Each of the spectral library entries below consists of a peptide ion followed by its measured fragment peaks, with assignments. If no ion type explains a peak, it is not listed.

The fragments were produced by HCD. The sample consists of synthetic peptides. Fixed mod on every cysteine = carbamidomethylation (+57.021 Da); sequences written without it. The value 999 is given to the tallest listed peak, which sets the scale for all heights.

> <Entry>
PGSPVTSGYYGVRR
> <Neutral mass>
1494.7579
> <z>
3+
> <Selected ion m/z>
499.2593
# ProductMz  I(rel)  Ion
127.0867  68  a2
136.0758  44  Y immonium
155.0816  306  b2
169.1336  122  internal-PV-CO
175.1189  97  y1
185.0918  25  internal-SP
197.1284  60  internal-PV
214.1187  32  a3
224.1031  29  b3-H2O
242.1134  227  b3
298.1753  30  internal-PVT
418.8911  103  y11^3+
435.7324  40  y7^2+
470.2859  29  y4-NH3
479.2490  101  y8^2+
487.3137  21  y4
493.2588  22  precursor-H2O^3+
521.2690  19  b6-H2O
529.7723  481  y9^2+
579.3067  267  y10^2+
618.8272  45  y11-H2O^2+
619.3229  90  y11-NH3^2+
627.8329  950  y11^2+
633.3464  33  y5-NH3
650.3738  23  y5
662.3423  42  y12-H2O^2+
671.3489  374  y12^2+
690.8544  101  y13-H2O^2+
699.8597  999  y13^2+
853.4327  29  y7-NH3
940.4651  35  y8-NH3
957.4865  25  y8
1041.5133  66  y9-NH3
1058.5354  36  y9
Confidence: 0.99

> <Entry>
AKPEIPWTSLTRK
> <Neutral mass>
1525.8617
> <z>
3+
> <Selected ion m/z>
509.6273
# ProductMz  I(rel)  Ion
129.1022  999  y1-H2O
159.0916  74  W immonium
183.1126  34  b2-NH3
199.1076  97  internal-PE-CO
200.1391  137  b2
227.1024  731  internal-PE
256.1446  32  internal-PW-CO
284.1384  80  internal-PW
302.6924  43  y5^2+
340.1864  296  internal-PEI
353.2165  35  y6^2+
385.1872  19  internal-PWT
404.2610  61  y3
437.2422  36  internal-PEIP
443.2498  45  y11^3+
485.7763  47  y8-H2O^2+
494.7823  209  y8^2+
517.3464  75  y4
522.2925  28  b5-NH3
539.3173  58  b5
551.3248  115  y9^2+
604.3776  270  y5
623.3171  22  internal-PEIPW
636.3708  28  b6
664.3716  209  y11^2+
705.4244  269  y6
891.5035  86  y7
970.5452  47  y8-H2O
988.5565  750  y8
1101.6384  57  y9
1230.6735  26  y10
Confidence: 0.99

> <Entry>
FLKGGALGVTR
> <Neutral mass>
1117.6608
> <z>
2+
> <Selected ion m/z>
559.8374
# ProductMz  I(rel)  Ion
120.0812  18  F immonium
175.1190  22  y1
233.1649  135  a2
242.1493  18  internal-GAL
242.1874  22  internal-LK
261.1604  103  b2
276.1650  16  y2
389.2539  69  b3
421.2471  21  y9-NH3^2+
429.7621  999  y9^2+
432.2588  59  y4
446.2742  40  b4
486.3052  125  y10^2+
503.2905  17  b5
545.3401  49  y5
574.3372  30  b6
616.3730  22  y6
673.4041  73  y7
687.4225  31  b7
730.4214  478  y8
858.5154  159  y9
Confidence: 0.99

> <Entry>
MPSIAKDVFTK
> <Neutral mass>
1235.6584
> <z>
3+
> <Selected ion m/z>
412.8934
# ProductMz  I(rel)  Ion
104.0531  60  M immonium
129.1025  22  y1-H2O
147.1131  12  y1
185.0926  13  internal-PS
248.1607  11  y2
369.2138  133  y6^2+
395.2299  14  y3
407.2204  15  precursor-NH3^3+
461.2740  16  y8^2+
494.2988  17  y4
504.7908  105  y9^2+
544.3123  50  y10-H2O^2+
553.3171  999  y10^2+
609.3253  22  y5
737.4215  11  y6
808.4564  19  y7
Confidence: 0.99

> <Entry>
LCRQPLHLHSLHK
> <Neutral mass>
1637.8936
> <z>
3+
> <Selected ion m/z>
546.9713
# ProductMz  I(rel)  Ion
110.0713  999  H immonium
129.1022  583  y1-H2O
130.0863  350  y1-NH3
147.1128  461  y1
251.1496  147  internal-LH
266.1613  225  y2-H2O
279.6439  135  b4^2+
284.1718  296  y2
328.1711  191  b5^2+
338.1821  181  internal-LHS
436.2491  130  y7^2+
453.2422  663  b7^2+
484.2893  177  y4
509.7839  310  b8^2+
540.9688  866  precursor-H2O^3+
541.3033  968  precursor-H2O^3+ 13C
558.2817  287  b4
578.3137  278  b9^2+
603.3359  213  y5-H2O
612.8245  495  b10-H2O^2+
621.3464  443  y5
621.8287  445  b10^2+
669.3670  416  b11-H2O^2+
678.3724  296  b11^2+
734.4308  280  y6
740.4243  203  a6
746.9003  296  b12^2+
768.4183  606  b6
871.4871  151  y7
905.4796  226  b7
1018.5593  211  b8
Confidence: 0.99